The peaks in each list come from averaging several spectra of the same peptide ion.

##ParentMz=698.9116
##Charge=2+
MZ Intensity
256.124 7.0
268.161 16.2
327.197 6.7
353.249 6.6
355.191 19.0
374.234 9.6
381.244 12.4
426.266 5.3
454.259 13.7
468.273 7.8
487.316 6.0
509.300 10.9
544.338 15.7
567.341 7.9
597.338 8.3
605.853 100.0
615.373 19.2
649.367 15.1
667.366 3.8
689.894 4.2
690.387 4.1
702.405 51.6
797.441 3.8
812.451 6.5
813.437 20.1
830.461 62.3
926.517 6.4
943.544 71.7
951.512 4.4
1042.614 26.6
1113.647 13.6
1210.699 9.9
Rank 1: VSPAVLQSAGLNLK
How sure: 99%
Share of listed intensity explained: 95%
Backbone bonds with an ion: 11 of 13
Residues the ladder does not order: N12-K14
Explained peaks:
int(SPA) 256.124
int(PAV) 268.161
a4 327.197
b4 355.191
y3 374.234
int(PAVL) 381.244
a5 426.266
b5 454.259
y4 487.316
int(PAVLQ) 509.300
y5 544.338
b6 567.341
y12-NH3²⁺ 597.338
y12²⁺ 605.853
y6 615.373
y13²⁺ 649.367
p-H2O²⁺ 689.894
p-NH3²⁺ 690.387
y7 702.405
y8-H2O 812.451
y8-NH3 813.437
y8 830.461
y9-NH3 926.517
y9 943.544
y10 1042.614
y11 1113.647
y12 1210.699

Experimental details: This sample is of Zea mays origin. Fragmentation was carried out by CID.